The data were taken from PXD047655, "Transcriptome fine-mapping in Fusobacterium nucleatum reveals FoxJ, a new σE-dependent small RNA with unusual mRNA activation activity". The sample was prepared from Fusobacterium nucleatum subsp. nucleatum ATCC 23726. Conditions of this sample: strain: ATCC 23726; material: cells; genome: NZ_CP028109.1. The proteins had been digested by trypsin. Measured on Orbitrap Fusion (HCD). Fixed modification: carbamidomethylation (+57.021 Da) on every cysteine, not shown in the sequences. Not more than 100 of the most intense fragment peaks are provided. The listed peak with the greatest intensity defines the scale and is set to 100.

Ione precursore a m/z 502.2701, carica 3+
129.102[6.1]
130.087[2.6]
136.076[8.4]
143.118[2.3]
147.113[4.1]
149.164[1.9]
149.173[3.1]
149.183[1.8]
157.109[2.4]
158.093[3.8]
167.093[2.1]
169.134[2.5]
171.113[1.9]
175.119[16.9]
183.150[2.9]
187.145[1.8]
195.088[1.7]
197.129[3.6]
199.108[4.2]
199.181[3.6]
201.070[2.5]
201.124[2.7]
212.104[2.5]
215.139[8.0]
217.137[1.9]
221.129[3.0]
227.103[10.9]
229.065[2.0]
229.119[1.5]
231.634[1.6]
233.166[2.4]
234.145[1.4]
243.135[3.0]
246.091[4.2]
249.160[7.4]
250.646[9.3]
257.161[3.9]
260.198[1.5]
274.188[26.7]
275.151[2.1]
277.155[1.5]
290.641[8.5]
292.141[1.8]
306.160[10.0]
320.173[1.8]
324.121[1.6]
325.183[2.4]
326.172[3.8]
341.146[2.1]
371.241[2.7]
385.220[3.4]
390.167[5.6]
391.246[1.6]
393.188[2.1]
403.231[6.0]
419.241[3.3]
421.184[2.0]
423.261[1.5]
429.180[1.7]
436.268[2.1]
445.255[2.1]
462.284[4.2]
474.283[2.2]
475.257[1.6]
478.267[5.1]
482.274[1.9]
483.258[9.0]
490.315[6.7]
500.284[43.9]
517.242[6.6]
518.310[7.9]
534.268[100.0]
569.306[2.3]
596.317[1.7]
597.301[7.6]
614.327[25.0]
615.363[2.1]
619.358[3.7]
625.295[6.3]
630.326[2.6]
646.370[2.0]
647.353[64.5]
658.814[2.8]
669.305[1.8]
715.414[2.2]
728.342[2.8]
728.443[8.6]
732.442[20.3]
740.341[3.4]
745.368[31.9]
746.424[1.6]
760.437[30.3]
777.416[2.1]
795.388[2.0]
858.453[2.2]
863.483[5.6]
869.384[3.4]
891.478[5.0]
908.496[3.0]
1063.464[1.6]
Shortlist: {"RYVDLIMNPEVR": "99%"}
Modifications: none
Calculated monoisotopic mass: 1503.7868 Da
Matched intensity: 71%
Bonds covered: 10 of 11
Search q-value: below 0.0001
Protein match: Lysine--tRNA ligase (lysS, Q8RG52)
Residues: 158-169
Peak annotations: 136.076: imm. Y | 157.109: y1-H2O | 158.093: y1-NH3 | 175.119: y1 | 199.108: internal PE-CO | 201.124: internal DL-CO | 212.104: internal NP | 227.103: internal PE | 229.119: internal DL | 246.091: internal MN | 250.646: y4^2 | 257.161: y2-NH3 | 274.188: y2 | 320.173: b2 | 326.172: internal PEV | 341.146: internal NPE | 385.220: y3-H2O | 391.246: a3 | 403.231: y3 | 419.241: b3 | 482.274: y4-H2O | 483.258: y4-NH3 | 500.284: y4 | 517.242: b4-NH3 | 534.268: b4 | 596.317: y5-H2O | 597.301: y5-NH3 | 614.327: y5 | 619.358: a5 | 630.326: b5-NH3 | 647.353: b5 | 728.342: y6-NH3 | 732.442: a6 | 745.368: y6 | 760.437: b6 | 858.453: y7 | 863.483: a7 | 891.478: b7